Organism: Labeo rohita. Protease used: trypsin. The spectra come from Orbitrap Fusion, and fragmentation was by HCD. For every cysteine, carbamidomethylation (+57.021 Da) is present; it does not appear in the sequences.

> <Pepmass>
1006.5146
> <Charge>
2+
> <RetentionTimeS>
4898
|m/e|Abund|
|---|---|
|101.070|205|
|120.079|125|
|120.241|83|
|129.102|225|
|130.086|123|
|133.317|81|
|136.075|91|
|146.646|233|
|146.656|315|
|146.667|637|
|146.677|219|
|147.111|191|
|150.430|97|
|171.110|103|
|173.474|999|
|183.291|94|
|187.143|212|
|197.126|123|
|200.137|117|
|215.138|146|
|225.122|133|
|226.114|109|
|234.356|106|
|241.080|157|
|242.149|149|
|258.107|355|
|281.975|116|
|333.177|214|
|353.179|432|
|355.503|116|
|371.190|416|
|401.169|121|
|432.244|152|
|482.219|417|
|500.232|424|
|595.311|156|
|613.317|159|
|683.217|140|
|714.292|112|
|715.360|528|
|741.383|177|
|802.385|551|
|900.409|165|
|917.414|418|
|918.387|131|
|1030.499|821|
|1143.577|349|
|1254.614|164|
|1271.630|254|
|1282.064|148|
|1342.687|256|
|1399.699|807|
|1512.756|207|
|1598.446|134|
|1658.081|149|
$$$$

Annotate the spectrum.
147.111 is y1 +K | 333.177 is y3 +AD | 432.244 is y4 +V | 715.360 is y7 +PAD | 802.385 is y8 +S | 917.414 is y9 +D | 1030.499 is y10 +L | 1143.577 is y11 +I | 1271.630 is y12 +Q | 1342.687 is y13 +A | 1399.699 is y14 +G | 1512.756 is y15 +L | 371.190 is b3 +ELQ | 500.232 is b4 +E | 613.317 is b5 +L | 741.383 is b7 +GA | 129.102 is y1-H2O | 130.086 is y1-NH3 | 1254.614 is y12-NH3 | 225.122 is b2-H2O | 353.179 is b3-H2O | 482.219 is b4-H2O | 595.311 is b5-H2O | 215.138 is a2 | 242.149 is internal LQ | 258.107 is internal QE | 101.070 is immonium Q

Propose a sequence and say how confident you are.
ELQELGAQILDSPADVADK (0.99)

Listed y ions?
y1, y3, y4, y7, y8, y9, y10, y11, y12, y13, y14 and y15.